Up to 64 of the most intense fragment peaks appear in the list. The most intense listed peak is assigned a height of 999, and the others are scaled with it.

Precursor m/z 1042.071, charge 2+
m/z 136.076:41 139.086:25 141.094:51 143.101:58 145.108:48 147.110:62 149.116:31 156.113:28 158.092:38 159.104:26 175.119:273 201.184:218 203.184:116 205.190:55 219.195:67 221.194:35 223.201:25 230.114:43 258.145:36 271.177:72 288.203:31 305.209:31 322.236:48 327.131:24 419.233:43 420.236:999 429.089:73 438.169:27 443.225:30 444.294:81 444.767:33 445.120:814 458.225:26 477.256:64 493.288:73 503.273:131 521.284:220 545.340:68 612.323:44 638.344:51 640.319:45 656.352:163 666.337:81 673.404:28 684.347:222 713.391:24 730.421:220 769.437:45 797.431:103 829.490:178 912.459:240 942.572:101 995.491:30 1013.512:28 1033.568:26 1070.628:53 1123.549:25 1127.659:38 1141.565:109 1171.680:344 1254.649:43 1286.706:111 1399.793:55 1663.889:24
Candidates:
#1 (+304.21)-DTYLDTQIVGQTGVIR (0.99)
PTMs: an iTRAQ 8-plex tag on the N-terminus
Monoisotopic mass: 2082.1264 Da
Observed mass: 2082.127 Da
Annotation:
420.236	b1
1171.680	y11
175.119	y1
912.459	b5
684.347	b3
730.421	y7
521.284	b2
829.490	y8
656.352	a3
503.273	b2-18
1286.706	y12
1141.565	b7
797.431	b4
942.572	y9
444.294	y4
666.337	b3-18
493.288	a2
271.177	y2-17
545.340	y5
1399.793	y13
1070.628	y10
769.437	a4
1254.649	b8
230.114	int TQ
136.076	imm Y
158.092	y1-17
258.145	int TGV
288.203	y2
305.209	tag ion
995.491	b6-18
673.404	y6
1013.512	b6
1033.568	p-17^2
458.225	int LDTQ
1123.549	b7-18
1663.889	y15
713.391	y7-17

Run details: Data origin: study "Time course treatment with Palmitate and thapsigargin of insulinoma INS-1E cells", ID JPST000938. Sample organism: Rattus rattus. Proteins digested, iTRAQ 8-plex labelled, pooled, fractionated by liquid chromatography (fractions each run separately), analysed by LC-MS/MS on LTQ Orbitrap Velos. Recorded for this sample: material: INS-1E insulinoma cells; strain: INS-1E. The protein sample was treated with trypsin for digestion. MS/MS on LTQ Orbitrap Velos, fragmentation by HCD.